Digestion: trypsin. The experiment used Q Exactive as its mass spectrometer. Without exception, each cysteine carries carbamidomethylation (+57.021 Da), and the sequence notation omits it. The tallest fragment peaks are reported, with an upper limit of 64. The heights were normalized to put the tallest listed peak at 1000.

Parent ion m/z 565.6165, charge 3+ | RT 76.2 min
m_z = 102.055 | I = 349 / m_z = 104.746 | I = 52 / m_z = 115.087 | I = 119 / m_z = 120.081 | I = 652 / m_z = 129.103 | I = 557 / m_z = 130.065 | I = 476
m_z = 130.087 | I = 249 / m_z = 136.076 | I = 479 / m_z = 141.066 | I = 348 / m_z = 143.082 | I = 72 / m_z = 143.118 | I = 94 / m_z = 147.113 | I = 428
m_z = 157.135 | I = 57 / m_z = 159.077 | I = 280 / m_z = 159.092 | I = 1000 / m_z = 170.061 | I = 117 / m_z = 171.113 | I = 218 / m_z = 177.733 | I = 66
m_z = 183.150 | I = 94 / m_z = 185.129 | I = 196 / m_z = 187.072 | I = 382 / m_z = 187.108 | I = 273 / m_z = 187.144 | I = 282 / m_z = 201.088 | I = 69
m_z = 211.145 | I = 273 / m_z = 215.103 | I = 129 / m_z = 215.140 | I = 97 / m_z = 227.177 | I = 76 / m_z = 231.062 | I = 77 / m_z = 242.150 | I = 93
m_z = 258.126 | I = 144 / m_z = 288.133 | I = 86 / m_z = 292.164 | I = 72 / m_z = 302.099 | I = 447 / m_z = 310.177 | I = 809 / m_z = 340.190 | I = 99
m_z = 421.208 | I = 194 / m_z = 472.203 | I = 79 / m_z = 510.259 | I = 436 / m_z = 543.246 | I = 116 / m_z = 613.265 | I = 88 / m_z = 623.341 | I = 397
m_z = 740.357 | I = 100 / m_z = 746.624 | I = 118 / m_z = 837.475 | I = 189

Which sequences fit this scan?
1. ADDVAAWETILAEYK (confidence 99%)

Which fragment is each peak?
m/z 159.09: imm W
m/z 310.18: y2
m/z 129.10: y1-H2O
m/z 136.08: imm Y
m/z 302.10: b3
m/z 510.26: y4
m/z 147.11: y1
m/z 623.34: y5
m/z 187.07: b2
m/z 102.06: imm E
m/z 187.14: int(TI-CO)
m/z 159.08: a2
m/z 187.11: int(DV-CO)
m/z 130.09: y1-NH3
m/z 171.11: int(VA)
m/z 185.13: int(LA)
m/z 421.21: y3-H2O
m/z 837.48: y7
m/z 258.13: int(AW)
m/z 215.10: int(DV)
m/z 115.09: int(AA-CO)
m/z 543.25: b6
m/z 215.14: int(TI)
m/z 143.12: int(VA-CO)
m/z 242.15: int(VAA)
m/z 472.20: b5
m/z 231.06: int(DD)
m/z 227.18: int(IL)
m/z 143.08: int(AA)
m/z 292.16: y2-H2O
m/z 201.09: int(AE)
m/z 157.14: int(LA-CO)